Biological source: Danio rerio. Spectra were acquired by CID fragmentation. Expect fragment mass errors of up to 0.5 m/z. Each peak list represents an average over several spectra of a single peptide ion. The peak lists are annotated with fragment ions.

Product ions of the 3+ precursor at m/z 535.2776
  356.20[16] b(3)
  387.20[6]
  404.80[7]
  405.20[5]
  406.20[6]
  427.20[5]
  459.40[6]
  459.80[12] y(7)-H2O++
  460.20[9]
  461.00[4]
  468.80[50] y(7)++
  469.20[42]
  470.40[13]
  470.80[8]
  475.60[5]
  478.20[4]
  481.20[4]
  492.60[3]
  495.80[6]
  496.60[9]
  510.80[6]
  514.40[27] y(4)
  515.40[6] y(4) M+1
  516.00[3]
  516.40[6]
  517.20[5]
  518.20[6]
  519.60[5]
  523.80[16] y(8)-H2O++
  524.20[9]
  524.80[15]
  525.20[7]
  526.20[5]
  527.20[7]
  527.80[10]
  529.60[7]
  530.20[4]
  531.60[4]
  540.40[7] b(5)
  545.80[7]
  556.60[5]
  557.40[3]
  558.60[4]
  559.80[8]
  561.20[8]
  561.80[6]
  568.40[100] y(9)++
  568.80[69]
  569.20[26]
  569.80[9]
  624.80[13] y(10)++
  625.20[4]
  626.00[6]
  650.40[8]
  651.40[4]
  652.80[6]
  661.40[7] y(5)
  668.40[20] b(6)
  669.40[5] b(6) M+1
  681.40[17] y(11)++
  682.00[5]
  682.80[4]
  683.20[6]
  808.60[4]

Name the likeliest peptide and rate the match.
LELIAQQM(ox)M(ox)PEIR 0.99

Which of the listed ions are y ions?
y4, y5, y7, y9, y10 and y11.

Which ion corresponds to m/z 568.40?
That peak, m/z 568.40, is y(9)++: the last 9 residues (AQQMMPEIR), charge 2+.

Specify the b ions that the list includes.
b3, b5 and b6.

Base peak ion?
For m/z 568.40, the assignment is y(9)++: the last 9 residues (AQQMMPEIR), charge 2+.